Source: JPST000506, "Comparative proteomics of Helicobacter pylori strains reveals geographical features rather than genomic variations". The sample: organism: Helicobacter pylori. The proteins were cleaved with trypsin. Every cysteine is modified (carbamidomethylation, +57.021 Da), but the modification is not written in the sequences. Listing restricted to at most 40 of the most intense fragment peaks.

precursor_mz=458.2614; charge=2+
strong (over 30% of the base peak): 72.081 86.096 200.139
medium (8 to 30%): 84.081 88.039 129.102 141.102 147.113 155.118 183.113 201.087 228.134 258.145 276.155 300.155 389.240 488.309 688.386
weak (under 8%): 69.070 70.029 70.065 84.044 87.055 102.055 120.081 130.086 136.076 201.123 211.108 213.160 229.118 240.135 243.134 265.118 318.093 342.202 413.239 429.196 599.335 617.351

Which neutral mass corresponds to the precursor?
914.508 Da, which is the difference m/z − 1.00728 multiplied by 2.

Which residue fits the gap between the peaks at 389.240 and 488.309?
That is a gap of 99.069, so it matches valine (V) (residue mass 99.068).

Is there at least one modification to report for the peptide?
No modifications to list.

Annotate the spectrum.
ion	m/z
y1	147.113
y2	276.155
y3	389.240
y4	488.309
y5	617.351
y6	688.386
b2	228.134
y1-H2O	129.102
y1-NH3	130.086
y2-H2O	258.145
y5-H2O	599.335
b2-NH3	211.108
a1	87.055
a2	200.139
internal AE	201.087
internal EV-CO	201.123
internal VL	213.160
internal EV	229.118
internal LE	243.134
internal AEV	300.155
internal EVL	342.202
internal IAEV	413.239
immonium V	72.081
immonium E-H2O	84.044
immonium K-NH3	84.081
immonium L/I	86.096
immonium E	102.055

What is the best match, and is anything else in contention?
NIAEVLEK
Certainty: 99%

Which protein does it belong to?
Lon protease (lon, P55995, Helicobacter pylori), residues 825 to 832.